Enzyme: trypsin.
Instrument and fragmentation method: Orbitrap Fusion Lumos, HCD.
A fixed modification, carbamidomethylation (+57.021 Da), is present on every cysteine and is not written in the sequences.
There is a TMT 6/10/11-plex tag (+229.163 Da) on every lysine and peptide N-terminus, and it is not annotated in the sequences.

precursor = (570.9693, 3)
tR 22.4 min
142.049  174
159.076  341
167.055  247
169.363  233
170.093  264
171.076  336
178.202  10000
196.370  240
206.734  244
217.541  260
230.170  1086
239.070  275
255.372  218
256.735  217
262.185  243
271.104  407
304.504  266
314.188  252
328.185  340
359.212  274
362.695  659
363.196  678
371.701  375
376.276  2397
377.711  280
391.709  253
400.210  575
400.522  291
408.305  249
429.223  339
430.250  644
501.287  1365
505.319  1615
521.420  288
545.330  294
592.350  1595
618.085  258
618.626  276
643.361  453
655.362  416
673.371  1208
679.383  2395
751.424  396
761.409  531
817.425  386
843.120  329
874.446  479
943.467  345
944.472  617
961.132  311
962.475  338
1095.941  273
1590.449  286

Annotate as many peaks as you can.
intact tag at 230.170, b1+ at 359.212, y1+ at 376.276, b2+ at 430.250, b3+ at 501.287, y2+ at 505.319, y3+ at 592.350, b5-H2O+ at 655.362, b5+ at 673.371, y4+ at 679.383, b7+ at 817.425, b8+ at 874.446, b9-H2O+ at 943.467

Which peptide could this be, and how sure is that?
{"EAAATSGGSASSEK": 0.99}

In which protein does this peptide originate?
Electron transfer flavoprotein subunit alpha, mitochondrial (Etfa, Q99LC5), residues 174 to 187.

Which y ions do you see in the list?
y1, y2, y3 and y4.